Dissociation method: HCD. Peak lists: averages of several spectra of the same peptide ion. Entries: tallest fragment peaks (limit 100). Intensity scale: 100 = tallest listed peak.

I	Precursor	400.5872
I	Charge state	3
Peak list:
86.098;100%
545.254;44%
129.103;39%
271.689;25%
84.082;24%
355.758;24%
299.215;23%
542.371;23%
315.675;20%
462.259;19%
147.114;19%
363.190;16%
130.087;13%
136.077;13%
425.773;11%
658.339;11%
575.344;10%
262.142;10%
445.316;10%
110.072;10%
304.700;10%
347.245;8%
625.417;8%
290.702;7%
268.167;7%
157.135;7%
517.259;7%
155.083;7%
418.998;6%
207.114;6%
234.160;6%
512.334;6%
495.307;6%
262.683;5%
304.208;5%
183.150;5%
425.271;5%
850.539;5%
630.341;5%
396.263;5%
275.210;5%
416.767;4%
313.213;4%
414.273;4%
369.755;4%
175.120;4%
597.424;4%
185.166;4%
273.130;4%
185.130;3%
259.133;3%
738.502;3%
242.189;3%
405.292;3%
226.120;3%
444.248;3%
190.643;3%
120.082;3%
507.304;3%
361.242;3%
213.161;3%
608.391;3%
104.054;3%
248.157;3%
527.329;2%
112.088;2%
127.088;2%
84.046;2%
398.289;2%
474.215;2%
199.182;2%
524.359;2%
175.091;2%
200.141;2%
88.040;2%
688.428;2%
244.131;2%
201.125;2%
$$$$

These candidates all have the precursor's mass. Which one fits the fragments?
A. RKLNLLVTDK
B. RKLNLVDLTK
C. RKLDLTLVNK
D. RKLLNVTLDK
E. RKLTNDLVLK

Option A.

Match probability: 99%
Annotated peaks: y1 at 147.114 | y2 at 262.142 | y3 at 363.190 | y4 at 462.259 | y5 at 575.344 | y6 at 688.428 | y7^3 at 268.167 | b3 at 398.289 | b4 at 512.334 | b5 at 625.417 | b5^2 at 313.213 | b6 at 738.502 | b6^2 at 369.755 | b9^2 at 527.329 | y1-H2O at 129.103 | y1-NH3 at 130.087 | y2-H2O at 244.131 | y4-H2O at 444.248 | b3-H2O^2 at 190.643 | b4-NH3 at 495.307 | b4-NH3^2 at 248.157 | b5-NH3 at 608.391 | b5-H2O^2 at 304.208 | b5-NH3^2 at 304.700 | b6-NH3^2 at 361.242 | a5 at 597.424 | imm(K-NH3) at 84.082 | imm(L/I) at 86.098 | imm(D) at 88.040 | imm(R-NH3) at 112.088